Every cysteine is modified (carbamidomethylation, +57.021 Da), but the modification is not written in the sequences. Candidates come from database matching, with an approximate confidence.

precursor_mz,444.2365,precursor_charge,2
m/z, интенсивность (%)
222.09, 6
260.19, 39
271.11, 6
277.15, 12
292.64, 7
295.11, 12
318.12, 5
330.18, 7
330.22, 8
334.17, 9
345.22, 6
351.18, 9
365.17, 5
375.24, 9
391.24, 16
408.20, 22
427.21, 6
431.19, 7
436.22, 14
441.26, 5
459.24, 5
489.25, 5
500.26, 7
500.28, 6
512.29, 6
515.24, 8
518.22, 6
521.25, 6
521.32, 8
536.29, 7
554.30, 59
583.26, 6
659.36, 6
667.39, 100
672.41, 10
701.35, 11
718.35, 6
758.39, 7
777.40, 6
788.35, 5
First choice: GYIYMLK
Chance of being right: 0.95
Next best: -
PTMs: none | Molecular formula: C43H66N8O10S | Precursor error: -4.3 ppm | Explained intensity: 54% | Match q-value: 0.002 | Cleavage: one end was not made by the enzyme | Order taken from the database: G1-Y2, L6-K7
Labelled peaks: 260.19 (y(2)), 295.11 (int YM), 334.17 (b(3)), 391.24 (y(3)), 408.20 (int IYM), 536.29 (y(4)-H2O), 554.30 (y(4)), 667.39 (y(5))

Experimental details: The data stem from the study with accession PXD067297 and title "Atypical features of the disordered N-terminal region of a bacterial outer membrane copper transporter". The sample is from Caulobacter vibrioides NA1000. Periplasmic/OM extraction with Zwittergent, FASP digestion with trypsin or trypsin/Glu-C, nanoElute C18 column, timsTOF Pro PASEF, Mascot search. Conditions of this sample: strain: NA1000; medium: PYE. Peptides were produced with trypsin as the protease. Instrument of acquisition: timsTOF Pro.